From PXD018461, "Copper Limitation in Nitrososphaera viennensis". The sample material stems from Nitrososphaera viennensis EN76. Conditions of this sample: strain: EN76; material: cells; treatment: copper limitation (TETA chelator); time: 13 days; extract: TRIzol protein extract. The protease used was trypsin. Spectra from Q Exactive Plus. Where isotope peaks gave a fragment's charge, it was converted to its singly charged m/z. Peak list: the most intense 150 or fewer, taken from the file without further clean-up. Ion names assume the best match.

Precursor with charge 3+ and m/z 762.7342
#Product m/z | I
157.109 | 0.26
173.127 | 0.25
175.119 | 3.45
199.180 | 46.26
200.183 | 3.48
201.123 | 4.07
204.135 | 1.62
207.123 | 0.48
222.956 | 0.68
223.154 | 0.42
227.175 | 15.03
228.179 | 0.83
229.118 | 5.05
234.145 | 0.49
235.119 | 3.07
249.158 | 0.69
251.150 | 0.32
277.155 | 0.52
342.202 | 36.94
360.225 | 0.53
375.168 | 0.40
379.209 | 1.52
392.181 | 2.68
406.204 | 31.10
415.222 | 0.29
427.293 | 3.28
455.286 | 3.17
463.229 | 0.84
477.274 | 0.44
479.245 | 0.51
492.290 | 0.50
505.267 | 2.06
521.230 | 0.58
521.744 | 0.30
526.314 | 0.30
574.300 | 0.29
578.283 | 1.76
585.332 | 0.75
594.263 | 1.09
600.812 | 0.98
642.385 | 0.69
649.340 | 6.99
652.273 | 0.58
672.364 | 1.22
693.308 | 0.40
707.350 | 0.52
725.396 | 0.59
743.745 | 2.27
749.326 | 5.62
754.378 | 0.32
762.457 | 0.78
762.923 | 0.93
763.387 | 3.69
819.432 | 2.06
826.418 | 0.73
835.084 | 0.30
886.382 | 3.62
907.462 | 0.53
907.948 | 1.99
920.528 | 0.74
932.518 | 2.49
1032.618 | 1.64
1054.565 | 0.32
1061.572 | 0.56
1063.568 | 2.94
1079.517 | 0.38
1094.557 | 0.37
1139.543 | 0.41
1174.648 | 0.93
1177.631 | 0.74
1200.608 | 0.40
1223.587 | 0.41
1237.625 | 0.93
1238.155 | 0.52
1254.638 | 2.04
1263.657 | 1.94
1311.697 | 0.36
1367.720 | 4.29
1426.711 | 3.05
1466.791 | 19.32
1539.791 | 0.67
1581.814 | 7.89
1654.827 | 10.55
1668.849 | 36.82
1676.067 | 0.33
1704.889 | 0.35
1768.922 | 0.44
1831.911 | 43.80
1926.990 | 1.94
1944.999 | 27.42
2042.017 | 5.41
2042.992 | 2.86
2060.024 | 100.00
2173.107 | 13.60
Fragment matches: 175.119 y1 +R, 406.204 y4 +GSS, 521.230 y5 +D, 652.273 y6 +M, 749.326 y7 +P, 375.168 y7^2, 886.382 y8 +H, 521.744 y9^2 +R, 578.283 y10^2 +L, 1254.638 y11 +V, 1367.720 y12 +I, 1466.791 y13 +V, 1581.814 y14 +D, 1668.849 y15 +S, 1831.911 y16 +Y, 1944.999 y17 +L, 2060.024 y18 +D, 2173.107 y19 +I, 227.175 b2 +II, 342.202 b3 +D, 455.286 b4 +L, 157.109 y1-H2O, 826.418 y15-NH3^2, 907.462 y16-H2O^2, 907.948 y16-NH3^2, 1926.990 y17-H2O, 2042.017 y18-H2O, 2042.992 y18-NH3, 199.180 a2, 427.293 a4, 201.123 int(ID-CO), 207.123 int(HP-CO), 229.118 int(ID), 235.119 int(HP), 249.158 int(LY-CO), 277.155 int(LY), 392.181 int(DLY), 415.222 int(SDVI), 505.267 int(IDLY), 200.183 a2+i, 228.179 b2+i
Ranked matches: {"IIDLYSDVIVLRHPMDGSSR": "99%"}
Modifications: none
Monoisotopic mass: 2285.1838 Da
Intensity explained: 87%
Bond coverage: 17 of 19
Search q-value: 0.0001
Protein's organism: Nitrososphaera viennensis